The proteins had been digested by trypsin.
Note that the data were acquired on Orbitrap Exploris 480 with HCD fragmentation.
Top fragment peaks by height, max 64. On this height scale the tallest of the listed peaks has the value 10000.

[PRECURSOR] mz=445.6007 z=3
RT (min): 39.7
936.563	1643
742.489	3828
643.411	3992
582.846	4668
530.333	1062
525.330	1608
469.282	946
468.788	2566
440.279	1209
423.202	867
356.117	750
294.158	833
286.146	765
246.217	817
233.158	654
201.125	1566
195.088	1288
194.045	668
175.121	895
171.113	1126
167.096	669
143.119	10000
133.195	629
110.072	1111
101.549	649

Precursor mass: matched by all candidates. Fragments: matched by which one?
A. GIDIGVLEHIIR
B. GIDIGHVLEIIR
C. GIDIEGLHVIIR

The answer is B.

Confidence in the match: almost certain
Ions assigned: 175.12: y1 | 530.33: y4 | 643.41: y5 | 742.49: y6 | 440.28: y7²⁺ | 936.56: y8 | 468.79: y8²⁺ | 525.33: y9²⁺ | 582.85: y10²⁺ | 171.11: b2 | 286.15: b3 | 143.12: a2 | 167.10: internal-GH-CO | 195.09: internal-GH | 294.16: internal-GHV | 423.20: internal-DIGH | 110.07: imm. H